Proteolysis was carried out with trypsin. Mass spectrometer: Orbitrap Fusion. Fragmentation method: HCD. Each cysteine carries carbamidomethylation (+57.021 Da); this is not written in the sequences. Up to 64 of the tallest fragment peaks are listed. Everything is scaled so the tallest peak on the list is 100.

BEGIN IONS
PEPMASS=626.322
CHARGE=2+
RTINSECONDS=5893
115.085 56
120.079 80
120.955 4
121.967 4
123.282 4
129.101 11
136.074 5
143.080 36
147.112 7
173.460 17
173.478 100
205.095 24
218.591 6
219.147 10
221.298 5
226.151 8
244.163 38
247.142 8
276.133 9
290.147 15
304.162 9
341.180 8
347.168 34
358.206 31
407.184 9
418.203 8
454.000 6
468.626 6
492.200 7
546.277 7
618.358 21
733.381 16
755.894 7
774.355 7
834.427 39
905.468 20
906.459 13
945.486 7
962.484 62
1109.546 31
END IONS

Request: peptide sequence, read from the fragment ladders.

Precursor m/z 626.322, charge 2+, neutral mass 1250.629 Da.

Start at 19.018 (water plus a proton) and follow the y series from the C-terminus:
y1 147.112: +128.094 = K
y2 244.163: +97.051 = P
y3 358.206: +114.043 = N
y5 618.358: +260.152 = perhaps F + L/I (order unknown)
y6 733.381: +115.023 = D
y7 834.427: +101.046 = T
y8 905.468: +71.041 = A
y9 962.484: +57.016 = G
y10 1109.546: +147.062 = F
Intact peptide (MH+) less the final y ion: 142.09 = perhaps A + A

The b ions, taken from the N-terminus, build up from a proton (1.007):
b ion 143.080: +142.073 = perhaps A + A
b ion 290.147: +147.067 = F
b ion 347.168: +57.021 = G
b ion 418.203: +71.035 = A

Partial sequence: <142.073>FGATD<260.152>NPK.

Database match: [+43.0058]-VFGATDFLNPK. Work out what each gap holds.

The gap of 142.073 is [+43.0058]-V, calculated 142.074.
The gap of 260.152 is FL, calculated 260.152.
Peptide mass: 1250.630 Da (calculated).

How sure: 90%
Fragment ions: 147.112 = y1; 244.163 = y2; 358.206 = y3; 618.358 = y5; 733.381 = y6; 834.427 = y7; 905.468 = y8; 962.484 = y9; 1109.546 = y10; 143.080 = b1; 290.147 = b2; 347.168 = b3; 418.203 = b4; 129.101 = y1-H2O; 226.151 = y2-H2O; 341.180 = y3-NH3; 546.277 = y10-H2O++; 115.085 = a1; 205.095 = FG internal; 276.133 = FGA internal; 120.079 = immonium F